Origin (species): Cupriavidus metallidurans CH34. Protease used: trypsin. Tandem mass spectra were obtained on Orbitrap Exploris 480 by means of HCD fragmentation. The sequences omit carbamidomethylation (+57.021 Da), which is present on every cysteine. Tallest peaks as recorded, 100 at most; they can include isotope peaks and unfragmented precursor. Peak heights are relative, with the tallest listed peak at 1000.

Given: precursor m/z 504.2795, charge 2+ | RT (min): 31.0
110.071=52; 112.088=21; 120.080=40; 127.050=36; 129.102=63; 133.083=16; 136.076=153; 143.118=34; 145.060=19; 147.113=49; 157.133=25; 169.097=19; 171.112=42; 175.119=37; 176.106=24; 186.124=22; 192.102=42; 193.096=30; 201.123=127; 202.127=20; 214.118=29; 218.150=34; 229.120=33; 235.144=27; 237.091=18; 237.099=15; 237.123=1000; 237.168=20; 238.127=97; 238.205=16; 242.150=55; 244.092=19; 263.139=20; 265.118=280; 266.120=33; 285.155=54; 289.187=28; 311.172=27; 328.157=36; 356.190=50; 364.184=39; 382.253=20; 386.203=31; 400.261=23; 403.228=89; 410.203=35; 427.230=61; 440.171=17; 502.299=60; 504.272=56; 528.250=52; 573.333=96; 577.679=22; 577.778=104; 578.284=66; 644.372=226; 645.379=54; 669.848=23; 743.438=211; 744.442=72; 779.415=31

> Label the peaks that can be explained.
237.123 → a2+
265.118 → b2+
644.372 → y7+
743.438 → y8+
136.076 → imm. Y
201.123 → y2-NH3+
238.127 → a2+ 13C
573.333 → y6+
403.228 → y4+
744.442 → y8+ 13C
129.102 → y1-H2O+
502.299 → y5+
242.150 → VAA internal
285.155 → AVN internal
645.379 → y7+ 13C
356.190 → AAVN internal
147.113 → y1+
171.112 → VA internal
364.184 → b3+
218.150 → y2+
143.118 → VA-CO internal
266.120 → b2+ 13C
386.203 → y4-NH3+
214.118 → VN internal
289.187 → y3+
235.144 → YV-CO internal
186.124 → VN-CO internal
263.139 → YV internal
202.127 → y2-NH3+ 13C

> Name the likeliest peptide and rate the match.
TYVAAVNAAK
Estimated confidence: near certain, 99%
Also possible: none in contention

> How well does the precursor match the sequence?
The mass error is -0.3 ppm, as the calculated m/z is 504.2796.

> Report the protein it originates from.
D-aminoacylase (N-acyl-D-amino-acid deacylase) (Rmet_4772, Q1LDZ2), residues 129 to 138.

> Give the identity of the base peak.
m/z 237.123, ion a2+, the first 2 residues (TY), charge 1+, minus CO.